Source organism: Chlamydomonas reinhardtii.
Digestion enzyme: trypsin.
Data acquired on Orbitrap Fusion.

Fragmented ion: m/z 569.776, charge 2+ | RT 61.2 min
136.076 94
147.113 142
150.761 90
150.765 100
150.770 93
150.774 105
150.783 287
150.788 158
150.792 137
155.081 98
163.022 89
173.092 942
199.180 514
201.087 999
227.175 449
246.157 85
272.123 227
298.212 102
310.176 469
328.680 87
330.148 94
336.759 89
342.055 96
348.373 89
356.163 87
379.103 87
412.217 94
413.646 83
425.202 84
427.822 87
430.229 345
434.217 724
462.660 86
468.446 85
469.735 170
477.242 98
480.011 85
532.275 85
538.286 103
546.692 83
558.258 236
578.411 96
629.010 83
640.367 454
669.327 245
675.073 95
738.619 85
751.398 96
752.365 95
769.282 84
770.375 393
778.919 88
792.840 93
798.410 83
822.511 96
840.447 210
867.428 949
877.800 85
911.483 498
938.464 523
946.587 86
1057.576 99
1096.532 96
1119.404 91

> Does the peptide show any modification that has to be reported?
Negative.

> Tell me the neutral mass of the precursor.
1137.537 Da; that is (m/z − 1.00728) times 2.

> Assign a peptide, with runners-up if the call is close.
AEAPTMLDYK
Est. probability: 99%

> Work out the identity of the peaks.
147.113 is y1; 310.176 is y2; 425.202 is y3; 538.286 is y4; 669.327 is y5; 770.375 is y6; 867.428 is y7; 434.217 is y7++; 938.464 is y8; 469.735 is y8++; 201.087 is b2; 272.123 is b3; 752.365 is y6-H2O; 173.092 is a2; 330.148 is int(PTM); 558.258 is int(PTMLD); 136.076 is immonium Y